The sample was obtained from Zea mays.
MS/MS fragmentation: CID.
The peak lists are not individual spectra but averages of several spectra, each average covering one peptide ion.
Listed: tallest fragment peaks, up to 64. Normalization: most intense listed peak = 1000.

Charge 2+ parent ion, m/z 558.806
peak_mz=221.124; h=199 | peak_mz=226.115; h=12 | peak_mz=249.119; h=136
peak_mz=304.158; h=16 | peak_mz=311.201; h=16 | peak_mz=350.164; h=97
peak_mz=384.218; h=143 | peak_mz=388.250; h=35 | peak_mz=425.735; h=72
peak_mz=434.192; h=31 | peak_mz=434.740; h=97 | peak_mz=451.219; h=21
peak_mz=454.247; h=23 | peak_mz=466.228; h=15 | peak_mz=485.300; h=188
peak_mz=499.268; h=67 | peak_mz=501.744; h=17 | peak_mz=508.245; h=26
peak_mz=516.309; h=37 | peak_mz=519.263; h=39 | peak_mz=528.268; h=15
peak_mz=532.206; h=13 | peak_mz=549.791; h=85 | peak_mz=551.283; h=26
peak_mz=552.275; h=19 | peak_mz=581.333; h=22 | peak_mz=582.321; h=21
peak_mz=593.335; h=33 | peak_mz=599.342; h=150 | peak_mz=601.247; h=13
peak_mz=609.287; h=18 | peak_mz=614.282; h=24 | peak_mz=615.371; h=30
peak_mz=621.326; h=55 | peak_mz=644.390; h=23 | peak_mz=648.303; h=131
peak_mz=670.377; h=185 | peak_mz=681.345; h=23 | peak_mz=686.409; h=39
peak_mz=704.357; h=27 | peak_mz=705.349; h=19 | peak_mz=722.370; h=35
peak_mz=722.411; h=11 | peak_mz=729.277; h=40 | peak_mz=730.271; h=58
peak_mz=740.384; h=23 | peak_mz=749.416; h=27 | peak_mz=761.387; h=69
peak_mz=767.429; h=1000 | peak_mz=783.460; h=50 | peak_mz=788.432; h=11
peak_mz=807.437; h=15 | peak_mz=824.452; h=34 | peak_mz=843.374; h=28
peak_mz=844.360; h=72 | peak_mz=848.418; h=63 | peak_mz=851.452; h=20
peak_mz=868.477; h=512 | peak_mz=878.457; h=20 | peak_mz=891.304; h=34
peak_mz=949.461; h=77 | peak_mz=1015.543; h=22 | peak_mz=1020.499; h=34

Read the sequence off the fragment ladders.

For the precursor at m/z 558.806 in charge state 2+, the neutral mass is 1115.597 Da.

y series | from C-terminus | start H2O + H+ (19.018):
y(n) 388.250: +369.232 = a stretch of undetermined residues
y(n) 485.300: +97.050 = P
y(n) 599.342: +114.042 = N
y(n) 670.377: +71.035 = A
y(n) 767.429: +97.052 = P
y(n) 868.477: +101.048 = T
y(n) 1015.543: +147.066 = F
Gap between the last y ion and the whole peptide (MH+): 101.06 = T

From the N-terminus, the b series, with one proton (1.007) as its origin:
b2 249.119: +248.112 = a gap that may be F + T (this step gives no order)
b3 350.164: +101.045 = T

Putting the steps together: TFTPANP[gap 369.232]. This is not a full sequence.

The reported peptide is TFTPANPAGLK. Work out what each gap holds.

AGLK accounts for the 369.232 gap (calc. 369.238).
Whole peptide: calculated 1115.598 Da, measured 1115.597.

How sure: 99%
Peak annotations:
388.250,y4
485.300,y5 +P
599.342,y6 +N
670.377,y7 +A
767.429,y8 +P
384.218,y8 2+
868.477,y9 +T
434.740,y9 2+
1015.543,y10 +F
249.119,b2 +TF
350.164,b3 +T
582.321,y6-NH3
851.452,y9-NH3
425.735,y9-H2O 2+
499.268,y10-H2O 2+
614.282,b6-H2O
221.124,a2
549.791,parent-H2O 2+
226.115,PAG internal
451.219,PANPA internal
508.245,PANPAG internal